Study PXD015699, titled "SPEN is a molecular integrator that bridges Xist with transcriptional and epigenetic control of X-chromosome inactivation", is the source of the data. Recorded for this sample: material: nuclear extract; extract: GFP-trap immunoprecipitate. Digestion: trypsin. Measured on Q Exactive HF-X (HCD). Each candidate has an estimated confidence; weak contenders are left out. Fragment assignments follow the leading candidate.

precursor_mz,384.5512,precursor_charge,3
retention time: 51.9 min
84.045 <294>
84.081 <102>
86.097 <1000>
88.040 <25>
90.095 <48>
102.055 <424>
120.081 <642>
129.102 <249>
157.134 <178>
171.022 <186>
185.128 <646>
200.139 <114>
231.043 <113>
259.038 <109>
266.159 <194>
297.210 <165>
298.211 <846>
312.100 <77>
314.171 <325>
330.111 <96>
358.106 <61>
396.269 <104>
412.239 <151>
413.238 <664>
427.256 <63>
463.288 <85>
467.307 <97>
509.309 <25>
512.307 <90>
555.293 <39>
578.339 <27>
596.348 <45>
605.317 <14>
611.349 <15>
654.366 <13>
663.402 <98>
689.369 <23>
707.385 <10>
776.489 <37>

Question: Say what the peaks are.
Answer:
| m/z | ion |
|---|---|
| 396.269 | y3 |
| 467.307 | y4 |
| 596.348 | y5 |
| 185.128 | b2 |
| 314.171 | b3 |
| 427.256 | b4 |
| 266.159 | y2-NH3 |
| 578.339 | y5-H2O |
| 707.385 | y6-H2O |
| 157.134 | a2 |
| 84.045 | immonium E-H2O |
| 86.097 | immonium L/I |
| 102.055 | immonium E |

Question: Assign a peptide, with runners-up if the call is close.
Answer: LAELEEALQK[+8.0142]
Match confidence: 0.99
Next best: n/a

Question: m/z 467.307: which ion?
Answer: m/z 467.307 is identified as y4, representing the last 4 residues (ALQK), charge 1+.

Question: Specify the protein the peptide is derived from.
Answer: Keratin, type II cytoskeletal 5 (KRT5, P13647, Homo sapiens), residues 432 to 441.

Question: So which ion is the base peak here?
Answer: The peak at m/z 86.097 is the ion immonium L/I, which here means the immonium ion of leucine or isoleucine.